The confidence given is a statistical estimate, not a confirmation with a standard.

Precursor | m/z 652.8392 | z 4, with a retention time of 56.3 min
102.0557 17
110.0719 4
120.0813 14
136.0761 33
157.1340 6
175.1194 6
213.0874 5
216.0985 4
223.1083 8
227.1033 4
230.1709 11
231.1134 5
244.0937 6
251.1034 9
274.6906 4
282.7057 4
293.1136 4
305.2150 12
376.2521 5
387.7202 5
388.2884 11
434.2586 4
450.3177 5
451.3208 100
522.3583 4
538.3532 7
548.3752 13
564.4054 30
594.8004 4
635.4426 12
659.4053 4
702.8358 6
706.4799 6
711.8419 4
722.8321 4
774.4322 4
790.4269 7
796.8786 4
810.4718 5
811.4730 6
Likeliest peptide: TSPEK[+304.2071]DEMATESYEAAIK[+304.2071]
ID confidence: 60%
Peak identities: imm E = 102.0557; imm Y = 136.0761; int. SY-CO = 223.1083; int. PE = 227.1033; int. SY = 251.1034; y(2)++ = 282.7057; int. YE = 293.1136; intact tag = 305.2150; y(1) = 451.3208; y(2) = 564.4054; y(3) = 635.4426; int. PEK[+304.2071] = 659.4053; y(4) = 706.4799; int. PEK[+304.2071]D = 774.4322; b(12)-H2O++ = 796.8786

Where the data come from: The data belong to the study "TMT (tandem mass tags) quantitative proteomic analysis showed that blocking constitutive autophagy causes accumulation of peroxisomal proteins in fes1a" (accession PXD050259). organism=Arabidopsis thaliana. Experimental condition: material: seedlings; medium: MS solid medium. Enzyme: trypsin. Spectra were recorded on Q Exactive HF using HCD fragmentation.